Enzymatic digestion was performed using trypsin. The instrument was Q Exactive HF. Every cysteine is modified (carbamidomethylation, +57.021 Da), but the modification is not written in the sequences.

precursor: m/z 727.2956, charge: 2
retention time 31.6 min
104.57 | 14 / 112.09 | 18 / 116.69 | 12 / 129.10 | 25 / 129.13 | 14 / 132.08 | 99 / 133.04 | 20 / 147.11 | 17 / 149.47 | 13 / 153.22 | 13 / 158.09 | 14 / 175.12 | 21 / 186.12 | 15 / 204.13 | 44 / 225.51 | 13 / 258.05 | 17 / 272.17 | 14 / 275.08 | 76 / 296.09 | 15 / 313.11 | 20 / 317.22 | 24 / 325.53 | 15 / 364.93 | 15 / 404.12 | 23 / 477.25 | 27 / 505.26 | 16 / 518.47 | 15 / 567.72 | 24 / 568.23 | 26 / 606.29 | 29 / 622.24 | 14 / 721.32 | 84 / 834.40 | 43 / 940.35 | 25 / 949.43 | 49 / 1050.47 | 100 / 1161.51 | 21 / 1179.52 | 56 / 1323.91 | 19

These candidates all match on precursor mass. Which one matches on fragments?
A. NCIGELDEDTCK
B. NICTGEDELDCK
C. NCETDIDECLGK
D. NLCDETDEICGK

C, i.e. NCETDIDECLGK. Matched b and y ions per candidate: 3 for A, 1 for B, 12 for C and 5 for D.

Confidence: fairly high, 90%
Interpreted peaks: 1050.47 = y9, 721.32 = y6, 275.08 = b2, 1179.52 = y10, 949.43 = y8, 204.13 = y2, 834.40 = y7, 606.29 = y5, 477.25 = y4, 129.10 = y1-H2O, 317.22 = y3, 404.12 = b3, 1161.51 = y10-H2O, 133.04 = C(cam) immonium, 147.11 = y1, 258.05 = b2-NH3, 186.12 = y2-H2O